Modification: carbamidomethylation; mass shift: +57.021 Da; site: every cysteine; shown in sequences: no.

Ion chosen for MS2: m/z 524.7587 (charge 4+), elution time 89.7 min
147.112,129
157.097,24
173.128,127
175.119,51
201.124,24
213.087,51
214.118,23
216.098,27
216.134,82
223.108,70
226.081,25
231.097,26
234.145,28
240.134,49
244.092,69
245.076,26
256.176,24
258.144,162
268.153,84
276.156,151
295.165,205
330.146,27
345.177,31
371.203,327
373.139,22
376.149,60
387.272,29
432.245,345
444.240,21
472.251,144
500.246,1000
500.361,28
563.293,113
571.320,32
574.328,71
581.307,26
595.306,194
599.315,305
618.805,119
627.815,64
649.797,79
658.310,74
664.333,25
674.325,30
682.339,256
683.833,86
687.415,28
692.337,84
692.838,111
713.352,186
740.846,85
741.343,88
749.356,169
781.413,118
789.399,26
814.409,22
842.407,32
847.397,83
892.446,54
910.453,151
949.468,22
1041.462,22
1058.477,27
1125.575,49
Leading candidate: RVDEVNEESKEVSYGVEK
Probability correct: 0.99
PTMs: none; Intensity explained: 80%; Backbone bonds with an ion: 15 of 17; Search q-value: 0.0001; Measured neutral mass: 2095.006 Da; Order not shown by the fragments: R1-V2, G15-V16
Labelled peaks: 147.11 y1, 276.16 y2, 432.25 y4, 595.31 y5, 682.34 y6, 781.41 y7, 910.45 y8, 1125.58 y10, 563.29 y10^2, 627.82 y11^2, 692.34 y12^2, 749.36 y13^2, 256.18 b2, 371.20 b3, 500.25 b4, 599.32 b5, 713.35 b6, 842.41 b7, 1058.48 b9, 658.31 b11^2, 258.14 y2-H2O, 664.33 y6-H2O, 892.45 y8-H2O, 618.81 y11-H2O^2, 740.85 y13-NH3^2, 581.31 b5-H2O, 649.80 b11-NH3^2, 472.25 a4, 571.32 a5, 814.41 a7, 157.10 int GV, 214.12 int VN, 216.10 int NE-CO, 216.13 int SK, 226.08 int NE-H2O, 244.09 int NE, 245.08 int DE, 345.18 int ESK, 692.84 y12^2 13C, 741.34 y13-NH3^2 13C

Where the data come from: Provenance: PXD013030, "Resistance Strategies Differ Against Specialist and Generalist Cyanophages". Conditions of this sample: organism: Synechococcus; treatment: cyanophage infection. For digestion, trypsin was used. Recorded with HCD fragmentation (instrument: Q Exactive).